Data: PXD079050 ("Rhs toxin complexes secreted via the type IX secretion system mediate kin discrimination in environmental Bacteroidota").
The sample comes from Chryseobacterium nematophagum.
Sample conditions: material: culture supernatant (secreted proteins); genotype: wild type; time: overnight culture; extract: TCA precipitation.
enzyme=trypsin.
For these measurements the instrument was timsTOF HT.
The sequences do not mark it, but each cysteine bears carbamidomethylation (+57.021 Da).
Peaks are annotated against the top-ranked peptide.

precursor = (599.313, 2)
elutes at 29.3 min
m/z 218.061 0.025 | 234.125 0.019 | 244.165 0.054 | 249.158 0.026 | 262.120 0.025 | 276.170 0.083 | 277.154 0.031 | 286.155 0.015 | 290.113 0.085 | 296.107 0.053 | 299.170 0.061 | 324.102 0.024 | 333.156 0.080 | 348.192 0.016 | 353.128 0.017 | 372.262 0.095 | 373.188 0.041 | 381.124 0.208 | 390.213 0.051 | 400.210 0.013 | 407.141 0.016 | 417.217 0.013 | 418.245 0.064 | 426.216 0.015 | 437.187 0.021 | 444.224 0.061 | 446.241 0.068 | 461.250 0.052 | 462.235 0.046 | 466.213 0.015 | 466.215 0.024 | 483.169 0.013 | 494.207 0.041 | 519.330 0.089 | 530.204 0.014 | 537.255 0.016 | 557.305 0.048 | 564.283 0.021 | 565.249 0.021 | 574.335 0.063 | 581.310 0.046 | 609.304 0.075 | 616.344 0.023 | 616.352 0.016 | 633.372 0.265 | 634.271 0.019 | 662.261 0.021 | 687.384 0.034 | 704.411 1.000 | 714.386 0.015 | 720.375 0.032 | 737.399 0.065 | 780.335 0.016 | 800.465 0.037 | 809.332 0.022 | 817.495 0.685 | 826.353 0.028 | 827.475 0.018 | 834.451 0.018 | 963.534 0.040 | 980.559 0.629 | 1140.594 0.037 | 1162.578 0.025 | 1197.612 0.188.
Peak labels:
244.17: y2
372.26: y3
519.33: y4
633.37: y5
704.41: y6
817.50: y7
980.56: y8
1140.59: y9
218.06: b2
381.12: b3
494.21: b4
565.25: b5
826.35: b7
616.34: y5-NH3
687.38: y6-NH3
800.47: y7-NH3
963.53: y8-NH3
662.26: b6-NH3
809.33: b7-NH3
353.13: a3
466.21: a4
1197.61: prec
234.13: NF-CO internal
249.16: YL-CO internal
262.12: NF internal
276.17: FK internal
277.15: YL internal
296.11: CY-CO internal
299.17: LAN internal
324.10: CY internal
333.16: ANF internal
348.19: YLA internal
390.21: NFK internal
437.19: CYL internal
446.24: LANF internal
461.25: ANFK internal
462.24: YLAN internal
Match: GCYLANFKPK, 99%
Modified residues: only the fixed ones; Formula: C55H84N14O14S; Intensity explained: 83%; Bonds covered: 8 of 9; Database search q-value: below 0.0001